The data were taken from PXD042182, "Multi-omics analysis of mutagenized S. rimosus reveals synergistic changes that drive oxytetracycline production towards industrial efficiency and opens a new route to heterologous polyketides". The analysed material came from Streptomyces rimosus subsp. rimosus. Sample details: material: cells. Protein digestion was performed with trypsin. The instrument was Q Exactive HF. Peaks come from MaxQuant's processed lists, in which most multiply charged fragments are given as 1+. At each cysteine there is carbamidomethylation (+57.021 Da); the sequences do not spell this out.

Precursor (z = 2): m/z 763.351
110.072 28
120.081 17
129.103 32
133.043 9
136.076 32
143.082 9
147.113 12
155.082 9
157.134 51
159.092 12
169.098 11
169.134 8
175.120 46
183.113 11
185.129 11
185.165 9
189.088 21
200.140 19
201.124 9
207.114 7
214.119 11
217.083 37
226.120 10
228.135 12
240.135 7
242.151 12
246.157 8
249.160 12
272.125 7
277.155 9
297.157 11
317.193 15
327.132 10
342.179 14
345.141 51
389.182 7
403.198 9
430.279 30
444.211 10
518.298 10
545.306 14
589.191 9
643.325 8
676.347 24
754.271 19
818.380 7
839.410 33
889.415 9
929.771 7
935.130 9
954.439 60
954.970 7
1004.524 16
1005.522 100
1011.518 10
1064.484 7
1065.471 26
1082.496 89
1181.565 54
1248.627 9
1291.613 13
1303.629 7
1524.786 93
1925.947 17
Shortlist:
  SEQVQDYMDIAAR, 0.99
Modifications: none
Theoretical neutral mass: 1524.6879 Da
Bond coverage: 11 of 12
Organism: Streptomyces rimosus
Precursor neutral mass: 1524.687 Da
Matched peaks:
y1 175.120
y2 246.157
y3 317.193
y4 430.279
y5 545.306
y6 676.347
y7 839.410
y8 954.439
y9 1082.496
y10 1181.565
b2 217.083
b3 345.141
b4 444.211
y9-H2O 1064.484
y9-NH3 1065.471
y11-H2O 1291.613
b3-H2O 327.132
a2 189.088
AA internal 143.082
IA-CO internal 157.134
IA internal 185.129
QV-CO internal 200.140
QV internal 228.135
imm. Y 136.076